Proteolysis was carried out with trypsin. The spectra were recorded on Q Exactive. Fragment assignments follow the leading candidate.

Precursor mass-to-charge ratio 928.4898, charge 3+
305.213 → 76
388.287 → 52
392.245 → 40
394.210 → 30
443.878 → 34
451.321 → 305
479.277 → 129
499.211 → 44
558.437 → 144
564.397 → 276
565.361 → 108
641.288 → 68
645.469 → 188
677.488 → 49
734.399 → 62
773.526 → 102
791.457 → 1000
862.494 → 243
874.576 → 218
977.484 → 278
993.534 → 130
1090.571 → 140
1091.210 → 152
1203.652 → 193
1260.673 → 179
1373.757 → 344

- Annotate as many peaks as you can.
  305.213  whole tag
392.245  b1
451.321  y1
479.277  b2
499.211  internal PGTQD
565.361  y2
734.399  b5
791.457  y4
862.494  y5
977.484  b7
993.534  y6
1090.571  b8
1203.652  b9
1260.673  b10
1373.757  b11

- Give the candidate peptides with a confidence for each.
  (+304.21)-SSPGTQDLLGIQTGMMAPENK(+304.21), secure

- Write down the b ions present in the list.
  b1, b2, b5, b7, b8, b9, b10 and b11.

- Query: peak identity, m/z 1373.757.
  That peak, m/z 1373.757, is b11: the first 11 residues (SSPGTQDLLGI), charge 1+.